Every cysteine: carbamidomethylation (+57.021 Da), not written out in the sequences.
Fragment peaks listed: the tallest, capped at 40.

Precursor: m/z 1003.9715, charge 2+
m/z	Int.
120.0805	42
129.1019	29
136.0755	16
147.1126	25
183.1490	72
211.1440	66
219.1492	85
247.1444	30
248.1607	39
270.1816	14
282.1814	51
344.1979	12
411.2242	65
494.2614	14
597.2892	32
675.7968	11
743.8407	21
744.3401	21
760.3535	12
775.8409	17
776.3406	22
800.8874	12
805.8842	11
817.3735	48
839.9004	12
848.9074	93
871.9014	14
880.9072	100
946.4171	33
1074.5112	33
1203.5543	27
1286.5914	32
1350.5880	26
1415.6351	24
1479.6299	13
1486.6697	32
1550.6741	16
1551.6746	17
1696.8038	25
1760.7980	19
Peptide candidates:
* FVPLAEM[+15.9949]EKEGYGEYTK, firm
Calculated monoisotopic mass: 2005.9343 Da; Precursor mass error: -2.9 ppm; Share of listed intensity explained: 94%; Cleavages seen: 14 of 16; Precursor neutral mass: 2005.928 Da; Order taken from the database: F1-V2, G13-E14
Labelled peaks:
| m/z | ion |
|---|---|
| 880.91 | y15²⁺ |
| 848.91 | y15-CH4SO²⁺ |
| 219.15 | a2 |
| 183.15 | PL-CO internal |
| 211.14 | PL internal |
| 411.22 | y3 |
| 282.18 | PLA internal |
| 817.37 | y7 |
| 120.08 | immonium F |
| 248.16 | y2 |
| 946.42 | y8 |
| 1074.51 | y9 |
| 597.29 | y5 |
| 1286.59 | y11-CH4SO |
| 1486.67 | y13-CH4SO |
| 247.14 | b2 |
| 129.10 | y1-H2O |
| 1203.55 | y10 |
| 1350.59 | y11 |
| 1696.80 | y15-CH4SO |
| 147.11 | y1 |
| 1415.64 | y12-CH4SO |
| 776.34 | y13²⁺ iso1 |
| 744.34 | y13-CH4SO²⁺ iso1 |
| 743.84 | y13-CH4SO²⁺ |
| 1760.80 | y15 |
| 1551.67 | y13 iso1 |
| 775.84 | y13²⁺ |
| 136.08 | immonium Y |
| 1550.67 | y13 |
| 1479.63 | y12 |
| 760.35 | y6 |
| 344.20 | b3 |
| 675.80 | y11²⁺ |

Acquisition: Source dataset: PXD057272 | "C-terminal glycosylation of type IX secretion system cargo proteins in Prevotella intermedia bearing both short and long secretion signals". In terms of species, the sample is from Prevotella intermedia ATCC 25611 = DSM 20706. Digestion enzyme: trypsin. Acquired on Orbitrap Fusion Lumos.